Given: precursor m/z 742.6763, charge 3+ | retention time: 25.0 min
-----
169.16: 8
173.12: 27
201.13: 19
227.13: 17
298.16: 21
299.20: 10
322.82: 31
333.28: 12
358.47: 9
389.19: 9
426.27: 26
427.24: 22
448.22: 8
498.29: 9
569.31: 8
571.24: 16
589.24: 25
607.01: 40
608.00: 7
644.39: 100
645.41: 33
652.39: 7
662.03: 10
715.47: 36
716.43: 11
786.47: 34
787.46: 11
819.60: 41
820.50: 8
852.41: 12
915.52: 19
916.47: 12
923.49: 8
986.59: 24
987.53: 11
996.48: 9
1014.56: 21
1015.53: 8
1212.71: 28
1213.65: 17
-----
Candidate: SISDGEPAEQPEAEAAPVDASR
Match probability: 90%
Molecular formula: C91H144N26O39 | Calculated mass: 2225.0084 Da | Error: -0.6 ppm | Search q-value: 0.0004 | Protein: Transcriptional regulator, putative (DVU_3080, Q726M6) | Protein positions: 39-60 | Observed mass: 2225.007 Da | Residues the ladder does not order: S1-I2, S3-E6, P7-Q10, P11-E12, P17-V18, A20-R22
Peak annotations:
  173.12 a2
  201.13 b2
  322.82 y6(2+)
  333.28 y3
  358.47 y7(2+)
  448.22 y4
  571.24 b6-H2O
  589.24 b6
  607.01 y12(2+)
  644.39 y6
  645.41 y6 13C
  662.03 y13-H2O(2+)
  715.47 y7
  716.43 y7 13C
  786.47 y8
  787.46 y8 13C
  819.60 y16(2+)
  915.52 y9
  916.47 y9 13C
  986.59 y10
  987.53 y10 13C
  996.48 b10-H2O
  1014.56 b10
  1015.53 b10 13C
  1212.71 y12
  1213.65 y12 13C

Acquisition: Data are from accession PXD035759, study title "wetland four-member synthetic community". Recorded for this sample: organism: Ruminiclostridium cellulolyticum + Desulfovibrio vulgaris + Methanospirillum hungatei + Methanosaeta concilii; strain: H10 + Hildenborough + JF-1 + GP6; material: cells (quad-culture cell pellet); medium: modified VM medium with 10 g/L cellulose. The proteins had been digested by trypsin. Fragmentation was carried out by HCD, with LTQ Orbitrap Elite as the instrument. Expect fragment mass errors of up to 0.5 m/z.